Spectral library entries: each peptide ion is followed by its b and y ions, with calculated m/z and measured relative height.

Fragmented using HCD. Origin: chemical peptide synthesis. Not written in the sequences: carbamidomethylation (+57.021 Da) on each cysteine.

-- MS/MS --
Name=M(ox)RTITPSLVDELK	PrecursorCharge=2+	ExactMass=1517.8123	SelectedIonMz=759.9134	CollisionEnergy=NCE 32
147.113/1000 = y1
260.197/889 = y2
389.239/358 = y3
402.208/96 = b7^2
458.750/173 = b8^2
504.266/317 = y4
508.284/343 = b9^2
565.797/335 = b10^2
603.335/149 = y5
619.323/616 = b5
630.319/153 = b11^2
803.408/356 = b7
900.504/521 = y8
916.492/678 = b8
1001.551/175 = y9
1015.560/380 = b9
1130.587/530 = b10
1259.630/752 = b11
1372.714/122 = b12

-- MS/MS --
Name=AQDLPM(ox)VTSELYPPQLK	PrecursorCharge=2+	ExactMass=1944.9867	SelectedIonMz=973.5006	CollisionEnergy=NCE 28
147.113/21 = y1
200.103/99 = b2
260.197/39 = y2
315.130/537 = b3
388.255/16 = y3
428.214/107 = b4
485.308/63 = y4
582.361/1000 = y5
672.302/15 = b6
745.424/157 = y6
759.897/635 = y13^2
771.371/64 = b7
816.439/52 = y14^2
858.508/40 = y7
872.418/20 = b8
987.551/37 = y8
1074.583/127 = y9
1175.631/211 = y10
1201.577/36 = b11
1274.699/79 = y11
1364.640/69 = b12
1518.787/270 = y13

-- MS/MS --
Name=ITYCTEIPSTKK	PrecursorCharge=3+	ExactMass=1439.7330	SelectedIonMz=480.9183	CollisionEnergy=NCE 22
147.113/14 = y1
215.139/203 = b2
275.208/4 = y2
280.674/343 = y5^2
337.216/63 = y6^2
376.255/9 = y3
452.261/20 = y8^2
463.287/37 = y4
532.276/128 = y9^2
538.233/15 = b4
560.340/651 = y5
613.808/1000 = y10^2
639.281/24 = b5
664.332/913 = y11^2
673.424/62 = y6
768.323/240 = b6
802.467/23 = y7
881.407/23 = b7
903.515/60 = y8
1063.545/19 = y9

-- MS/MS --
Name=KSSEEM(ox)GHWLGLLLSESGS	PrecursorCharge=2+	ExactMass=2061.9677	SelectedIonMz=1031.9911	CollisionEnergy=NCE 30
106.050/46 = y1
216.134/70 = b2
250.103/260 = y3
466.178/196 = y5
544.727/91 = b9^2
561.251/151 = b5
579.262/281 = y6
601.269/145 = b10^2
629.780/561 = b11^2
686.322/1000 = b12^2
692.346/301 = y7
742.864/799 = b13^2
799.406/453 = b14^2
842.922/199 = b15^2
862.452/156 = y9
902.367/284 = b8
907.443/222 = b16^2
1088.447/120 = b9
1201.531/203 = b10
1371.636/123 = b12

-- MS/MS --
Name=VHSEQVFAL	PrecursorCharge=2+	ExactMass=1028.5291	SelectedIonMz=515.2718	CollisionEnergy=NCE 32
132.102/446 = y1
203.139/445 = y2
237.135/160 = b2
291.138/59 = b5^2
324.167/54 = b3
340.672/35 = b6^2
350.207/49 = y3
414.206/17 = b7^2
453.209/80 = b4
581.268/629 = b5
680.336/1000 = b6
827.405/269 = b7
898.442/94 = b8

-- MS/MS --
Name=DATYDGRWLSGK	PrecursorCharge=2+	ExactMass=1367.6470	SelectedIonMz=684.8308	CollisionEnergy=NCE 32
147.113/237 = y1
187.071/464 = b2
204.134/481 = y2
288.119/475 = b3
291.166/677 = y3
402.230/166 = y7^2
404.250/104 = y4
451.182/10 = b4
459.743/67 = y8^2
541.275/366 = y9^2
566.209/29 = b5
590.330/85 = y5
591.799/1000 = y10^2
627.317/512 = y11^2
746.431/33 = y6
779.332/161 = b7
803.452/646 = y7
918.479/787 = y8
965.411/149 = b8
1078.495/367 = b9
1081.542/708 = y9
1165.527/243 = b10
1182.590/295 = y10
1222.549/154 = b11

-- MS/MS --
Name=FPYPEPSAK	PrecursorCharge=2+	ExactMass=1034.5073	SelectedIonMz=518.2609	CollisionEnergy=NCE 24
147.113/83 = y1
218.150/10 = y2
245.128/319 = b2
314.669/47 = y6^2
396.200/466 = y7^2
402.235/153 = y4
408.192/260 = b3
444.727/1000 = y8^2
505.245/18 = b4
531.277/30 = y5
628.330/725 = y6
634.287/60 = b5
791.393/303 = y7
888.446/61 = y8

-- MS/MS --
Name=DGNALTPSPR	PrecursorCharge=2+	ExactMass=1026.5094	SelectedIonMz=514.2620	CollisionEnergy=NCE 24
173.056/23 = b2
175.119/25 = y1
272.172/38 = y2
287.099/164 = b3
358.136/318 = b4
359.204/13 = y3
456.257/835 = y4
471.220/157 = b5
557.304/1000 = y5
572.267/128 = b6
670.388/617 = y6
741.425/193 = y7
855.468/24 = y8

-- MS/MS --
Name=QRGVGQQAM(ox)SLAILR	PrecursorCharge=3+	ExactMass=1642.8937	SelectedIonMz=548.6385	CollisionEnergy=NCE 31
175.119/212 = y1
249.643/40 = b5^2
285.167/54 = b2
288.203/175 = y2
293.208/12 = y5^2
313.672/209 = b6^2
342.188/24 = b3
377.701/354 = b7^2
401.287/258 = y3
410.241/48 = y7^2
413.220/224 = b8^2
441.257/245 = b4
445.760/16 = y8^2
472.324/840 = y4
486.738/66 = b9^2
498.278/252 = b5
509.789/8 = y9^2
530.254/56 = b10^2
573.819/12 = y10^2
585.408/358 = y5
622.314/29 = b12^2
626.337/618 = b6
672.440/1000 = y6
680.374/24 = y13^2
754.395/248 = b7
758.425/11 = y14^2
819.476/449 = y7
825.433/175 = b8
890.513/231 = y8
972.468/19 = b9
1018.571/39 = y9
1059.500/10 = b10

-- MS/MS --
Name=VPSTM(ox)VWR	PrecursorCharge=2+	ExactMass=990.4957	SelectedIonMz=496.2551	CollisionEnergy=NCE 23
175.119/11 = y1
197.128/62 = b2
284.160/12 = b3
304.155/2 = y4^2
361.198/13 = y2
385.208/2 = b4
398.195/24 = y6^2
446.721/1000 = y7^2
460.267/11 = y3
532.244/6 = b5
607.302/16 = y4
631.312/6 = b6
708.350/26 = y5
795.382/151 = y6
817.391/5 = b7
892.435/75 = y7